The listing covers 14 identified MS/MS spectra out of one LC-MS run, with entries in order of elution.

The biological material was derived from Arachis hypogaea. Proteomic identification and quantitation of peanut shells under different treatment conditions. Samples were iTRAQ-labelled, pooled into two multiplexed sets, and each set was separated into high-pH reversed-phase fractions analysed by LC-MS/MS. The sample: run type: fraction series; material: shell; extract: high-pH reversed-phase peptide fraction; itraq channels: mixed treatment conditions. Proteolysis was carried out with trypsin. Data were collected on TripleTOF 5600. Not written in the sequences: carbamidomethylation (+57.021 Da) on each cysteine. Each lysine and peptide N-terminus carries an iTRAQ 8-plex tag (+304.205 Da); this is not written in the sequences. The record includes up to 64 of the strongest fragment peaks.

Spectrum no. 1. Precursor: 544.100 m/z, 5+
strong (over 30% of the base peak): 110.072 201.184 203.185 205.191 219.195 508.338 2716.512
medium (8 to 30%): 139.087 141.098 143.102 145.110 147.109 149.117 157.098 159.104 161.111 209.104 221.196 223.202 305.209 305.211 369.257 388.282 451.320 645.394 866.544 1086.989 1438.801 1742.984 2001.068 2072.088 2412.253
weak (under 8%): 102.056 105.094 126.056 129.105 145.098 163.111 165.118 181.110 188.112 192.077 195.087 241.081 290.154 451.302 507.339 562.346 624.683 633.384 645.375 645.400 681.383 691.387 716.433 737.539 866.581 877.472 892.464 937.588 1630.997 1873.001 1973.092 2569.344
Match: KEAKEEDEEAHGK (prob. 99%)
Cleavages seen: 9 of 12
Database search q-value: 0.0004
Matched peaks: 451.320 [y1]; 508.338 [y2]; 645.400 [y3]; 716.433 [y4]; 369.257 [b1(2+)]; 866.544 [b2]; 937.588 [b3]; 1742.984 [b7]; 624.683 [b8(3+)]; 2001.068 [b9]; 2072.088 [b10]; 691.387 [b10(3+)]; 1973.092 [a9]; 2716.512 [precursor]; 633.384 [internal EAK]; 110.072 [imm H]; 305.211 [tag ion]

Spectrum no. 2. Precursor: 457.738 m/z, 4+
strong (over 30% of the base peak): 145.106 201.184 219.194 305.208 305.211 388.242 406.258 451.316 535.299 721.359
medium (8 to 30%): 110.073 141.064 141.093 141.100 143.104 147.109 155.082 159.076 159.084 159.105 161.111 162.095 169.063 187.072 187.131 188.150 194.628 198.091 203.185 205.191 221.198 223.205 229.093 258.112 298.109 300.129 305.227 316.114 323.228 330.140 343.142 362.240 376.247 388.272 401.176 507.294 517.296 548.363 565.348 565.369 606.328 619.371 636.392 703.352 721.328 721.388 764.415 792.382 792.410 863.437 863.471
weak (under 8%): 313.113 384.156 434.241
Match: TEADAATGGNANK (prob. 99%)
Cleavages seen: 9 of 12
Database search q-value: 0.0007
Source protein: Uncharacterized protein (Ahy_B05g075272, A0A444Z0X7)
Protein's organism: Arachis hypogaea
Matched peaks: 451.316 [y1]; 565.369 [y2]; 636.392 [y3]; 406.258 [b1]; 535.299 [b2]; 606.328 [b3]; 721.359 [b4]; 792.410 [b5]; 863.437 [b6]; 619.371 [y3-17]; 517.296 [b2-18]; 703.352 [b4-18]; 229.093 [internal GGN]; 300.129 [internal NAN]; 316.114 [internal EAD]; 330.140 [internal TGGN]; 305.211 [tag ion]

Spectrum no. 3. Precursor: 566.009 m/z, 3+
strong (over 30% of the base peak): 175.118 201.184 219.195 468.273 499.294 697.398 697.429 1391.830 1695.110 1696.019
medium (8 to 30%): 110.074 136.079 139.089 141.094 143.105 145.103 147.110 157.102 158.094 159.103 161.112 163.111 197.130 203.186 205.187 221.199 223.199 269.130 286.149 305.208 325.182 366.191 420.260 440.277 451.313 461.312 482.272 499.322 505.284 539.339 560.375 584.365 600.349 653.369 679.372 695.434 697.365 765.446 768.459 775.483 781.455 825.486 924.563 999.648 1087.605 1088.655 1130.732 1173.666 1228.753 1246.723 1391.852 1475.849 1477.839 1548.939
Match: YVKPTPVQR (prob. 99%)
Cleavages seen: 6 of 8
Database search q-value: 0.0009
Matched peaks: 175.118 [y1]; 499.294 [y4]; 600.349 [y5]; 697.398 [y6]; 1228.753 [y8]; 468.273 [b1]; 999.648 [b3]; 697.429 [b7(2+)]; 158.094 [y1-17]; 286.149 [y2-17]; 482.272 [y4-17]; 679.372 [y6-18]; 440.277 [a1]; 539.339 [a2]; 1696.019 [precursor]; 305.208 [tag ion]

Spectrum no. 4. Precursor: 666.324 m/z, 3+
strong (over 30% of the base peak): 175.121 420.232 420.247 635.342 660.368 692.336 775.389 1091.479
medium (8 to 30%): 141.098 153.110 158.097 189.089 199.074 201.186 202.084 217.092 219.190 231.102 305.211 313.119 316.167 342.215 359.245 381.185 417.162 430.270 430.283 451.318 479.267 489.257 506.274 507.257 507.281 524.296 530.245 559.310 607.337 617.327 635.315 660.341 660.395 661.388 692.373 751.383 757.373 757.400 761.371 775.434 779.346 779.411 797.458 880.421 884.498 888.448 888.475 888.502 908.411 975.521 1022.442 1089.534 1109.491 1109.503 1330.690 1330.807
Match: DSQGSENSLDTEALAR (prob. 99%)
Cleavages seen: 12 of 15
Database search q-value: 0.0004
Source protein: Cysteine proteinase inhibitor (Ahy_B08g089876, A0A444XZ28)
Protein positions: 49-64
Protein's organism: Arachis hypogaea
Matched peaks: 175.121 [y1]; 359.245 [y3]; 430.283 [y4]; 559.310 [y5]; 660.368 [y6]; 775.389 [y7]; 888.475 [y8]; 975.521 [y9]; 1089.534 [y10]; 420.247 [b1]; 507.281 [b2]; 635.342 [b3]; 908.411 [b6]; 1109.503 [b8]; 342.215 [y3-17]; 757.373 [y7-18]; 489.257 [b2-18]; 617.327 [b3-18]; 761.371 [b5-18]; 1091.479 [b8-18]; 607.337 [a3]; 660.341 [precursor-18(3+)]; 202.084 [internal NS]; 417.162 [internal DTEA]

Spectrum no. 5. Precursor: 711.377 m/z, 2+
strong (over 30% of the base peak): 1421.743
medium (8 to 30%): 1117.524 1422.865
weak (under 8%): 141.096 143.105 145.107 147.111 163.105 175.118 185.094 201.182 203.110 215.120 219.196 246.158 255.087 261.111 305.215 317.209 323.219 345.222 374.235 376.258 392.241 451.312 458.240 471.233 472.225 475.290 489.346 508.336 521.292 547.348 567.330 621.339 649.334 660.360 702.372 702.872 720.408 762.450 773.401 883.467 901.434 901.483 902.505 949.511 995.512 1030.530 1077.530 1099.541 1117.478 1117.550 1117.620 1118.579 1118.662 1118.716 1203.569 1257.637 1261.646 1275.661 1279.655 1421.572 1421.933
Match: SEQLGEELGR (prob. 90%)
Cleavages seen: 5 of 9
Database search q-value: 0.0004
Source protein: Ornithine aminotransferase (Ahy_A03g010236, A0A445DM37)
Protein positions: 345-354
Protein's organism: Arachis hypogaea
Matched peaks: 175.118 [y1]; 345.222 [y3]; 773.401 [y7]; 901.483 [y8]; 1030.530 [y9]; 392.241 [b1]; 521.292 [b2]; 649.334 [b3]; 1077.530 [b7]; 883.467 [y8-18]; 621.339 [a3]; 702.372 [precursor-18(2+)]; 702.872 [precursor-17(2+)]; 1421.743 [precursor]

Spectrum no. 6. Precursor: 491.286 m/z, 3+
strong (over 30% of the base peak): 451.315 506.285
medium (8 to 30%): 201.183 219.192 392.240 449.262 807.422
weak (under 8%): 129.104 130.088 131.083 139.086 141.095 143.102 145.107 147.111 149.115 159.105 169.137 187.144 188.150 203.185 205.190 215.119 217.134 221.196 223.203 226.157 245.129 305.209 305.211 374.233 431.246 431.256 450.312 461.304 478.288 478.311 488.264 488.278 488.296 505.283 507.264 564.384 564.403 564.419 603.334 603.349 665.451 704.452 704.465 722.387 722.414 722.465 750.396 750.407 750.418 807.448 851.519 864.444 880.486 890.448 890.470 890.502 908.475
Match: SGGPFGTIK (prob. 99%)
Cleavages seen: 8 of 8
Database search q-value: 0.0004
Matched peaks: 451.315 [y1]; 226.157 [y1(2+)]; 564.403 [y2]; 665.451 [y3]; 722.465 [y4]; 392.240 [b1]; 449.262 [b2]; 506.285 [b3]; 603.334 [b4]; 750.407 [b5]; 807.422 [b6]; 908.475 [b7]; 704.465 [y4-18]; 851.519 [y5-18]; 431.256 [b2-18]; 488.278 [b3-18]; 890.470 [b7-18]; 478.288 [a3]; 305.211 [tag ion]

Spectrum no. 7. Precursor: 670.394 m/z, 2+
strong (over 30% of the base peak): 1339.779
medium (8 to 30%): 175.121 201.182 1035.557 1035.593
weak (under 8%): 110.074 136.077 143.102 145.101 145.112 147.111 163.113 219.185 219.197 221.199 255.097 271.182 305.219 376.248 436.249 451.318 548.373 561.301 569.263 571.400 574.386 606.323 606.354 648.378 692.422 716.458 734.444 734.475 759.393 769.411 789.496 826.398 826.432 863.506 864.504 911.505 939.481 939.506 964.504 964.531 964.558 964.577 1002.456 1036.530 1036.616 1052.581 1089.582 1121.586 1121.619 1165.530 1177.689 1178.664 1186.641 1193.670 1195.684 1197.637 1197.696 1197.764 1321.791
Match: ATEYGIILR (prob. 90%)
Cleavages seen: 8 of 8
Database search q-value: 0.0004
Matched peaks: 175.121 [y1]; 571.400 [y5]; 734.444 [y6]; 863.506 [y7]; 964.558 [y8]; 376.248 [b1]; 606.354 [b3]; 769.411 [b4]; 826.432 [b5]; 939.506 [b6]; 1052.581 [b7]; 271.182 [y2-17]; 136.077 [imm Y]; 864.504 [y7 13C]

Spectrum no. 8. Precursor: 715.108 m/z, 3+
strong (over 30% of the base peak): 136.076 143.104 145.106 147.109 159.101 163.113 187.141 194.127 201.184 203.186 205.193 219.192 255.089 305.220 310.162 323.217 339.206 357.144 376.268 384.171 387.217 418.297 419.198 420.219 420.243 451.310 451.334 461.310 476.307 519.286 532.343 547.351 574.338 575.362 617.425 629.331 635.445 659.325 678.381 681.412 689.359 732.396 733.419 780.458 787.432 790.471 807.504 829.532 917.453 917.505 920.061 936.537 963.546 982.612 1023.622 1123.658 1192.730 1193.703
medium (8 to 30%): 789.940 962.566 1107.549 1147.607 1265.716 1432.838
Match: DVKPIAEFALK (prob. 90%)
Cleavages seen: 6 of 10
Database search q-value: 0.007
Matched peaks: 451.310 [y1]; 635.445 [y3]; 1192.730 [y8]; 420.243 [b1]; 476.307 [b3(2+)]; 681.412 [b7(2+)]; 790.471 [b9(2+)]

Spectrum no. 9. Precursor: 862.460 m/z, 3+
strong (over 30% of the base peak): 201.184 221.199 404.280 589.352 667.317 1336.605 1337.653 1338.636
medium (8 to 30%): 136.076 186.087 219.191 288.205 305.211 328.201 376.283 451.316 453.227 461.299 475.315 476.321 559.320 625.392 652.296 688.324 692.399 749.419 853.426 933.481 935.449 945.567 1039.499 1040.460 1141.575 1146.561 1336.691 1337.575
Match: VANMPKPEASVADVDFMR (prob. 90%)
Cleavages seen: 8 of 17
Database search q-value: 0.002
Source protein: Water stress and hypersensitive response domain-containing protein (Ahy_A04g018088, A0A445DCU0)
Protein positions: 43-60
Protein's organism: Arachis hypogaea
Matched peaks: 453.227 [y3]; 667.317 [y5]; 1039.499 [y9]; 1336.605 [y12]; 933.481 [y14(2+)]; 404.280 [b1]; 475.315 [b2]; 589.352 [b3]; 625.392 [b6(2+)]; 376.283 [a1]; 186.087 [internal AN]; 305.211 [tag ion]

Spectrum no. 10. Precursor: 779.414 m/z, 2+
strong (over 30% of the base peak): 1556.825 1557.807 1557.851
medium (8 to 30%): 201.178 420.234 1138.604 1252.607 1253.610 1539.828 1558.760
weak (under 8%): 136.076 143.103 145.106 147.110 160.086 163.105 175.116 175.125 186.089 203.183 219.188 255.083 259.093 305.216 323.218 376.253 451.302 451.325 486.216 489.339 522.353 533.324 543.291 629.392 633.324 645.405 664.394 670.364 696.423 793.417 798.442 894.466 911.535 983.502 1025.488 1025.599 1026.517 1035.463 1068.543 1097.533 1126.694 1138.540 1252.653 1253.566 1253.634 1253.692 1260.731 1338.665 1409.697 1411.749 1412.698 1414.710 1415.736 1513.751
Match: DLMTEFQTLR (prob. 90%)
Cleavages seen: 5 of 9
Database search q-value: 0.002
Matched peaks: 175.116 [y1]; 793.417 [y6]; 1025.488 [y8]; 1138.604 [y9]; 420.234 [b1]; 533.324 [b2]; 894.466 [b5]; 1252.607 [b8-18]; 1253.610 [b8-17]

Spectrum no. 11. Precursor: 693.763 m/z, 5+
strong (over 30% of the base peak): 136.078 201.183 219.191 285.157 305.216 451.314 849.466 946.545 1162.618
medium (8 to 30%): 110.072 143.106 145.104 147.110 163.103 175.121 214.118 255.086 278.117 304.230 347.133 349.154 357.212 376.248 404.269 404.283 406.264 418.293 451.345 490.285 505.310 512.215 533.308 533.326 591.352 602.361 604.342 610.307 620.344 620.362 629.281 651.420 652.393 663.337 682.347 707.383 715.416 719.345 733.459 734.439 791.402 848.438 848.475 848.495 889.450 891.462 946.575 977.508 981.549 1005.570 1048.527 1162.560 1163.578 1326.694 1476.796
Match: VESIDEANYAYNYSVVGGVALPPTAEK (prob. 90%)
Cleavages seen: 8 of 26
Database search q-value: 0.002
Matched peaks: 451.314 [y1]; 946.545 [y6]; 404.283 [b1]; 533.326 [b2]; 620.362 [b3]; 848.475 [b5]; 977.508 [b6]; 1048.527 [b7]; 734.439 [y4-18]; 715.416 [b4-18]; 214.118 [internal VGG]; 285.157 [internal GGVA]; 512.215 [internal NYAY]; 136.078 [imm Y]

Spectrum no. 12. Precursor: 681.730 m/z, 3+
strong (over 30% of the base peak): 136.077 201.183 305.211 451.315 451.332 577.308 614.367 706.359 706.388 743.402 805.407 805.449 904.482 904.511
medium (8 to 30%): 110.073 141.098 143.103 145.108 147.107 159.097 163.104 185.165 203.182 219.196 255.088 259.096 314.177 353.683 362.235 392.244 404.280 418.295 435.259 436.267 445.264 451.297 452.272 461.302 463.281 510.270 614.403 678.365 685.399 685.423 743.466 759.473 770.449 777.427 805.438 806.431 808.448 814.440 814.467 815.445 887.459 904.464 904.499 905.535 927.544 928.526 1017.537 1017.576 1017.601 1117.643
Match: SANEVVLVIEAYK (prob. 99%)
Cleavages seen: 10 of 12
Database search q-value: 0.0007
Matched peaks: 451.315 [y1]; 685.423 [y3]; 814.467 [y4]; 927.544 [y5]; 392.244 [b1]; 463.281 [b2]; 706.359 [b4]; 805.438 [b5]; 904.499 [b6]; 1017.576 [b7]; 445.264 [b2-18]; 136.077 [imm Y]; 305.211 [tag ion]

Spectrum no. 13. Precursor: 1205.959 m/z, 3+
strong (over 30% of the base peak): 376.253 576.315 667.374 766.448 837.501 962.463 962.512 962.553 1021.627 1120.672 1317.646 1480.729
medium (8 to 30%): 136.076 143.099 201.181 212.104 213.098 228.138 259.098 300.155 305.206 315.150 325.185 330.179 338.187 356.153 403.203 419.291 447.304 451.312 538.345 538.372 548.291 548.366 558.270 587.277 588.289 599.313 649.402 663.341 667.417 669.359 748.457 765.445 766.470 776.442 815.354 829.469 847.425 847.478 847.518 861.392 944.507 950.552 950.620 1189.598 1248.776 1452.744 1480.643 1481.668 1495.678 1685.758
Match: AAESLADPEEYPNLFDDWQVALAVESK (prob. 90%)
Cleavages seen: 12 of 26
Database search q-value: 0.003
Matched peaks: 451.312 [y1]; 538.345 [y2]; 766.470 [y4]; 837.501 [y5]; 1021.627 [y7]; 1120.672 [y8]; 376.253 [b1]; 776.442 [b5]; 847.478 [b6]; 962.512 [b7]; 1317.646 [b10]; 1480.729 [b11]; 748.457 [y4-18]; 829.469 [b6-18]; 944.507 [b7-18]; 419.291 [a2]; 212.104 [internal PN]; 300.155 [internal LAD]; 325.185 [internal PNL]; 136.076 [imm Y]

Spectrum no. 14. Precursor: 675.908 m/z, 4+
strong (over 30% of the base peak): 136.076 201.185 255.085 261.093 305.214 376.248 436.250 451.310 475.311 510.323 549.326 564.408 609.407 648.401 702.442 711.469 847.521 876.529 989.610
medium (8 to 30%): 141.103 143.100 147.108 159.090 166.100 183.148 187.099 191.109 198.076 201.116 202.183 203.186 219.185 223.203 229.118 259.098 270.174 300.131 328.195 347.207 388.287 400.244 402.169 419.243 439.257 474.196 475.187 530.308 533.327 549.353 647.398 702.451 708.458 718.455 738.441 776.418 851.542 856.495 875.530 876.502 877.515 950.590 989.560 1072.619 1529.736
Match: MIVLDLFADVKPIWK (prob. 99%)
Cleavages seen: 8 of 14
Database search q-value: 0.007
Matched peaks: 451.310 [y1]; 847.521 [y4]; 647.398 [y11(3+)]; 436.250 [b1]; 549.326 [b2]; 648.401 [b3]; 876.529 [b5]; 989.610 [b6]; 159.090 [imm W]